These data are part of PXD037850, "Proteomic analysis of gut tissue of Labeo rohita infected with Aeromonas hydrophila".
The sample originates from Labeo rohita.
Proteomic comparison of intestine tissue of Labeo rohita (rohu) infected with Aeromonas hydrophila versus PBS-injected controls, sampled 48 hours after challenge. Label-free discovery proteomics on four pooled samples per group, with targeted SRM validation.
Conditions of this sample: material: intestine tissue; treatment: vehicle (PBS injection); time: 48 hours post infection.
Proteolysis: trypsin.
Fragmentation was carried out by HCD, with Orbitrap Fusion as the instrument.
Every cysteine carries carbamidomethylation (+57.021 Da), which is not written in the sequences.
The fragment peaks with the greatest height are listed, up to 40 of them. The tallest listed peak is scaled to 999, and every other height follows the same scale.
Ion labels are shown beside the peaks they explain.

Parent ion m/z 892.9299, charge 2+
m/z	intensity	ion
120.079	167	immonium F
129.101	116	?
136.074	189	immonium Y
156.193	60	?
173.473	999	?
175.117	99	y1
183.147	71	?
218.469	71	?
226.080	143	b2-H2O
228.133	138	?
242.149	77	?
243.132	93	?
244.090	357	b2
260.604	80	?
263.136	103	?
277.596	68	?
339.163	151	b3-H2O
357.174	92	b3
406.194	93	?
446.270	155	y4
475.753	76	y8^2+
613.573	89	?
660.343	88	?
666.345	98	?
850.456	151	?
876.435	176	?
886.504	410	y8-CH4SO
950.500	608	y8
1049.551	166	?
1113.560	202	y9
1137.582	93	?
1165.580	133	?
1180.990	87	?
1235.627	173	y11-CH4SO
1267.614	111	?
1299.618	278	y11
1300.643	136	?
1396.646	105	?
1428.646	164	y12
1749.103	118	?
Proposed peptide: ENLEGEYPM(+15.99)FLATVR
Estimated probability: 99%
Mods: oxidation on M9
Calculated monoisotopic mass: 1783.8451 Da
Share of listed intensity explained: 48%
Backbone bonds with an ion: 7 of 14
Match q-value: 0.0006
Residues whose order the peaks leave open: E1-N2, G5-E6, P8-L11, A12-V14